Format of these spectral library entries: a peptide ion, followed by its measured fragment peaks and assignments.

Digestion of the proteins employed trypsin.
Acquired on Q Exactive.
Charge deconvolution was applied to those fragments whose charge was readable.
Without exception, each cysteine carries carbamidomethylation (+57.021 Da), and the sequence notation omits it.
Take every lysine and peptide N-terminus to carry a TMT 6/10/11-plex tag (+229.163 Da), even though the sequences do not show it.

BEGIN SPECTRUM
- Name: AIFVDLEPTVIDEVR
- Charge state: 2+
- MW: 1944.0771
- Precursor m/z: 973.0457
# Ion m/z	abundance	ion
120.08	70	immonium F
142.10	33
158.09	90	y1-NH3
171.11	41	int. PT-CO
175.12	388	y1
175.16	51
176.16	53
181.10	110	int. PT-H2O
185.09	45
188.16	123
199.11	67	int. PT
201.12	58	int. TV
213.09	105
229.12	57	int. DL
230.17	744	whole tag
245.08	38	int. DE
248.18	390
257.16	64	y2-NH3
273.21	416	a1
274.19	385	y2
280.17	93	int. PTV-H2O
298.18	72	int. PTV
301.21	1000	b1
358.16	54	int. DLE
362.17	50	int. FVD
376.28	39
385.22	52	y3-H2O
386.30	249	a2
403.23	440	y3
414.29	643	b2
457.23	34	int. VDLE
501.23	38	y4-NH3
518.26	46	y4
526.29	63	int. PTVID
533.36	128	a3
561.36	490	b3
620.31	33
631.34	34	y5
632.43	45	a4
655.33	33	int. PTVIDE
660.43	164	b4
707.34	67
730.41	34	y6
775.46	694	b5
875.43	50
888.54	178	b6
893.44	31
908.51	33
928.51	453	y8
936.50	43
989.59	40	a7
1007.58	40
1017.58	343	b7
1035.57	35
1057.55	53	y9
1104.59	48
1122.61	48
1170.64	336	y10
1285.66	141	y11
1384.73	89	y12
1531.80	136	y13
1644.88	57	y14
1787.96	184
1945.08	169	prec
END SPECTRUM
Chance of being right: 99%

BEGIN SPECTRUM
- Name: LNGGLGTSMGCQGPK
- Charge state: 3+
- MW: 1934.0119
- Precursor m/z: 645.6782
# Ion m/z	abundance	ion
120.08	68
133.04	51	immonium C(cam)
136.08	57
156.08	38
158.09	60
175.12	174
175.16	70
188.16	96
229.17	33
230.17	1000	whole tag
237.17	55	y2²⁺
248.18	170
259.18	31
271.13	29
273.21	38
287.19	29
301.21	48
314.66	28
315.26	181	a1
343.25	224	b1
344.20	38
344.21	36
372.24	37
376.28	372	y1
386.26	30
414.29	83
433.30	43
443.28	46
457.30	54	b2
464.08	49
473.33	229	y2
505.32	104
514.32	51	b3
528.34	32
530.35	279	y3
543.33	144
571.34	172	b4
628.36	40
629.42	49
634.36	51
641.38	78	y4-NH3
656.42	89
658.41	39	y4
684.42	117	b5
741.45	108	b6
747.44	69
785.46	77
814.50	28	a7
824.48	54	b7-H2O
842.49	59	b7
875.46	33	y6
876.49	43
911.51	86	b8-H2O
914.50	53
929.52	97	b8
947.52	150
1060.61	42
1062.63	114
1114.63	35
1117.59	27	b10
1132.55	74
1132.65	410
1777.02	58
1778.78	55
END SPECTRUM
Chance of being right: 99%

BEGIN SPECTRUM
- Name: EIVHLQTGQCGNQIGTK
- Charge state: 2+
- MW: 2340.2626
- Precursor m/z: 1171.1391
# Ion m/z	abundance	ion
173.15	28
176.16	41
186.15	19
188.16	46
223.16	48	int. HL-CO
230.17	520	whole tag
237.13	47	int. VH
248.18	34
251.15	85	int. HL
331.22	168	a1
332.10	24	int. CGN
350.22	82	int. IVH
359.21	804	b1
361.20	58
376.28	261	y1
379.21	23	int. HLQ
443.13	19
444.30	267	a2
460.16	28	int. QCGN
471.31	41
472.30	952	b2
477.32	132	y2
516.33	21	y3-H2O
534.35	555	y3
543.37	172	a3
571.37	1000	b3
647.43	211	y4
657.41	24
680.43	283	a4
708.42	727	b4
758.46	50	y5-NH3
775.49	68	y5
793.51	61	a5
821.51	252	b5
838.54	46
872.50	20	y6-NH3
889.53	40	y6
921.57	29	a6
946.55	97	y7
949.57	176	b6
1032.60	48	b7-H2O
1050.62	34	b7
1089.56	20	y8-NH3
1106.58	99	y8
1124.66	20
1235.70	46	b9
1237.58	19
1274.64	23	y10-NH3
1291.66	101	y10
1375.69	28	y11-NH3
1392.71	124	y11
1503.75	77	y12-NH3
1520.77	85	y12
1566.79	53	b12
1583.82	22
1616.83	24	y13-NH3
1633.85	67	y13
1694.85	48	b13
1753.89	43	y14-NH3
1770.91	95	y14
2167.12	38
2184.14	73
2324.24	37
2341.27	124	prec
END SPECTRUM
Chance of being right: 99%